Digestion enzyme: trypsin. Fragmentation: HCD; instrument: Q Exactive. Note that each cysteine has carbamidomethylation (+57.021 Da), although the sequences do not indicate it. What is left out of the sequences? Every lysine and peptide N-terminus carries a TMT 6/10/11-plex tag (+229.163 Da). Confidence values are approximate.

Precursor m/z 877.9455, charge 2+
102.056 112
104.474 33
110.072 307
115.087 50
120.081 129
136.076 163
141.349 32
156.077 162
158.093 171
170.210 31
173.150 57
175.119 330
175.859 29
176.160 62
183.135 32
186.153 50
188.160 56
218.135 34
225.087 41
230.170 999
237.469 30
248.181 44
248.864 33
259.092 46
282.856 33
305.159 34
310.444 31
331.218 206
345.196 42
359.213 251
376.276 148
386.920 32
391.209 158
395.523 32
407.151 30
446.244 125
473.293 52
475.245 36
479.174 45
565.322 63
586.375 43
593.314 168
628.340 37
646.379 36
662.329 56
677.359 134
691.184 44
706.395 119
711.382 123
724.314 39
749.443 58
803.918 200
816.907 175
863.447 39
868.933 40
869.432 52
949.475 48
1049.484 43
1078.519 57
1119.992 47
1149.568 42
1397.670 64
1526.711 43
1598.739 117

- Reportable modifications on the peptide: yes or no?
  No, none to report.

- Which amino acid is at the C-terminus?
  Residue: arginine (R).

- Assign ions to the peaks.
  175.12 y_1
677.36 y_7
1049.48 y_10
359.21 b_1
446.24 b_2
593.31 b_3
706.40 b_4
949.48 b_6
1078.52 b_7
1149.57 b_8
158.09 y_1-NH3
331.22 a_1
565.32 a_3
868.93 precursor-H2O 2+
869.43 precursor-NH3 2+
102.06 imm. E
120.08 imm. F
230.17 cleaved tag

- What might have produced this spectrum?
    ESFLNEEAVSASSR, 0.99

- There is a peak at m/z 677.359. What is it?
  m/z 677.359 is identified as y_7, representing the last 7 residues (AVSASSR), charge 1+.